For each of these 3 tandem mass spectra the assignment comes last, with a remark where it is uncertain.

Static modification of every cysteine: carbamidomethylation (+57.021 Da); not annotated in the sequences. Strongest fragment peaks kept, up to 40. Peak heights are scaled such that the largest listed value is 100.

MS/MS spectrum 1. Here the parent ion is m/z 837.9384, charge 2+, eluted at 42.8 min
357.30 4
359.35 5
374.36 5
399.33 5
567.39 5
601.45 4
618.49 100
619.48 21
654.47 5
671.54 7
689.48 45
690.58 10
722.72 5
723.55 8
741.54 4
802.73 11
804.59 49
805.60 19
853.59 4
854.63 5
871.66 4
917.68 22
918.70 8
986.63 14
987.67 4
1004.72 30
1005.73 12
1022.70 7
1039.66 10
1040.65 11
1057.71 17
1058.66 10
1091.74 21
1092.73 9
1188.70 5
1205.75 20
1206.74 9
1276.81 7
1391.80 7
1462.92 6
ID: VLADANSSIDAPFNIK
Reliability: near certain, 99%
Not ruled out: nothing close
Monoisotopic mass: 1673.8625 Da
Backbone bonds with an ion: 11 of 15
Observed mass: 1673.862 Da
Specificity: one end was not made by the enzyme
Order not fixed by the main ion series: V1-L2, P12-F13, N14-K16
Fragment assignments:
ion	m/z
y5	618.49
y7	804.59
y6	689.48
y9	1004.72
y8	917.68
y10	1091.74
y5 13C	619.48
y11	1205.75
y7 13C	805.60
b11	1057.71
b10	986.63
y9 13C	1005.73
b11-NH3	1040.65
b11 13C	1058.66
y6 13C	690.58
b11-H2O	1039.66
y11 13C	1206.74
y10 13C	1092.73
y8 13C	918.70
y13	1391.80
y12	1276.81
y14	1462.92
b9-NH3	854.63
b6-NH3	567.39
b7-NH3	654.47
y11-NH3	1188.70
y3	374.36
b4	399.33
y3-NH3	357.30
b9-H2O	853.59
y5-NH3	601.45
b9	871.66
b8-NH3	741.54

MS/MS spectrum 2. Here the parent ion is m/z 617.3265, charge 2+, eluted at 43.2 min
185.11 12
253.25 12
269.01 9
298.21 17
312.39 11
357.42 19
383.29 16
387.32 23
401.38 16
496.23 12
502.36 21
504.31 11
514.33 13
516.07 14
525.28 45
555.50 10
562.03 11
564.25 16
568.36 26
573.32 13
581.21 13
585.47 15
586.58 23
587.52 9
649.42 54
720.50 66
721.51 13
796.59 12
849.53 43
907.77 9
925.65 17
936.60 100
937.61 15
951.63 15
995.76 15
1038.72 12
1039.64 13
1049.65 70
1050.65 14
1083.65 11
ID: LAISEAFDYAK(+6.02)
Reliability: near certain, 99%
Not ruled out: nothing close
Monoisotopic mass: 1232.6384 Da
Backbone bonds with an ion: 7 of 10
Observed mass: 1232.638 Da
Order not fixed by the main ion series: L1-A2, Y9-K11
Fragment assignments:
ion	m/z
y8	936.60
y9	1049.65
y6	720.50
y5	649.42
y9^2+	525.28
y7	849.53
y3	387.32
y4	502.36
a4	357.42
b3	298.21
b6	585.47
y8 13C	937.61
y9 13C	1050.65
y6 13C	721.51
b5	514.33
b2	185.11

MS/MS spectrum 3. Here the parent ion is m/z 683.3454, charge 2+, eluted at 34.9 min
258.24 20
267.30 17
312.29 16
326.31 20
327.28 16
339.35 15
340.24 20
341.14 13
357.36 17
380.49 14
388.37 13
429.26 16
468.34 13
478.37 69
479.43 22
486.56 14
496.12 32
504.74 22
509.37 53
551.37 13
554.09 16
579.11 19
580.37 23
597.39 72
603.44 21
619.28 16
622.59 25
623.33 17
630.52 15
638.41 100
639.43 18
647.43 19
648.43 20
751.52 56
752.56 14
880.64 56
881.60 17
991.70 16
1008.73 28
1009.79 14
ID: EEVQELEELNK(+6.02)
Reliability: toss-up, 50%
Not ruled out: EEVQEIEELNK(+6.02), toss-up, 50%
Observed mass: 1364.676 Da
Fragment assignments for the first candidate:
ion	m/z
y5	638.41
b5-H2O	597.39
y7	880.64
y6	751.52
y4	509.37
y8	1008.73
b3-H2O	340.24
y5 13C	639.43
y2	267.30
y7 13C	881.60
y3	380.49
y8 13C	1009.79
y6 13C	752.56
b4-H2O	468.34

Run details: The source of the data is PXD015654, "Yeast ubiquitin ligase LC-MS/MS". Species: Saccharomyces cerevisiae. The study screens for substrates of the yeast ubiquitin ligase Hrt3 (F-box subunit of the SCF complex) by combining SILAC quantitative proteomics with Hrt3 overexpression and knockout. Light- and heavy-labelled cultures are mixed, and ubiquitin conjugates or total lysates are separated by SDS-PAGE into gel slices for LC-MS/MS. Sample details: material: cells; medium: synthetic complete medium (SILAC light/heavy); time: early logarithmic phase. The peptides result from digestion with trypsin. Measured on LTQ Orbitrap Velos (CID). Fragments were measured at unit resolution, so match them within 0.5 m/z.